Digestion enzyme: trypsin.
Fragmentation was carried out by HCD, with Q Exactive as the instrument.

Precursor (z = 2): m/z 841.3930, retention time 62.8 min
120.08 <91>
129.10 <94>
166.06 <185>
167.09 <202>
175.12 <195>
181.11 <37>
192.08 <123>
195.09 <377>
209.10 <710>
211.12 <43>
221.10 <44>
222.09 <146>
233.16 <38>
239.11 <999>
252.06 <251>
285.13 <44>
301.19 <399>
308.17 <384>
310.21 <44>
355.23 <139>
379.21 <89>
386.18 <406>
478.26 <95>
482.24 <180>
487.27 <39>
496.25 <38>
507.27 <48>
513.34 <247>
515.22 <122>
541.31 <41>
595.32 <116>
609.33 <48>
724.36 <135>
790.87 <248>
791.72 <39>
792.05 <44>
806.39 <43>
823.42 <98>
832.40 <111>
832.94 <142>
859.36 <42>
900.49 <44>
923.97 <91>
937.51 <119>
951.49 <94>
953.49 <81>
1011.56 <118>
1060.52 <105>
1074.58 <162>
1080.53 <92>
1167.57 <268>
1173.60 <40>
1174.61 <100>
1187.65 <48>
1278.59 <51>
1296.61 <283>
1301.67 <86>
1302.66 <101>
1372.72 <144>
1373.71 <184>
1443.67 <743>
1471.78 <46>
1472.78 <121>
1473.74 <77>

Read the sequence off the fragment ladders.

The precursor's neutral mass is 1680.771 Da, given m/z 841.3930 and charge 2+.

For the y series, read from the C-terminus and start from water plus a proton (19.018):
y1 175.12: +156.10 = R
y? 482.24: +307.12 = an unread stretch
y? 595.32: +113.08 = L/I
y? 724.36: +129.04 = E
y? 823.42: +99.06 = V
y? 951.49: +128.07 = Q
y? 1080.53: +129.04 = E
y? 1167.57: +87.04 = S
y? 1296.61: +129.04 = E
y? 1443.67: +147.06 = F
End of the y ladder to MH+: 238.11 = a gap that may be H + T (this step gives no order)

From the N-terminus, the b series, with one proton (1.007) as its origin:
b2 239.11: +238.10 = a gap that may be H + T (this step gives no order)
b3 386.18: +147.07 = F
b4 515.22: +129.04 = E
b? 859.36: +344.14 = an unread stretch

The steps fix [238.10]FESEQVEL[307.12]R, where a mass stands for residues that they leave open. L stands for leucine or isoleucine, which have the same mass.

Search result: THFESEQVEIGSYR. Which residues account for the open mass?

TH accounts for the 238.10 gap (calc. 238.107).
GSY accounts for the 307.12 gap (calc. 307.117).
Its calculated mass is 1680.774 Da, and the precursor gives 1680.771.

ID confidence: very high
Interpreted peaks: immonium F = 120.08, y_1 = 175.12, a_2 = 211.12, b_2-H2O = 221.10, b_2 = 239.11, int HF = 285.13, b_3 = 386.18, y_4 = 482.24, b_4 = 515.22, y_5 = 595.32, y_6 = 724.36, y_13++ = 790.87, y_7 = 823.42, b_7 = 859.36, y_8 = 951.49, y_9 = 1080.53, y_10 = 1167.57, y_11-H2O = 1278.59, y_11 = 1296.61, y_12 = 1443.67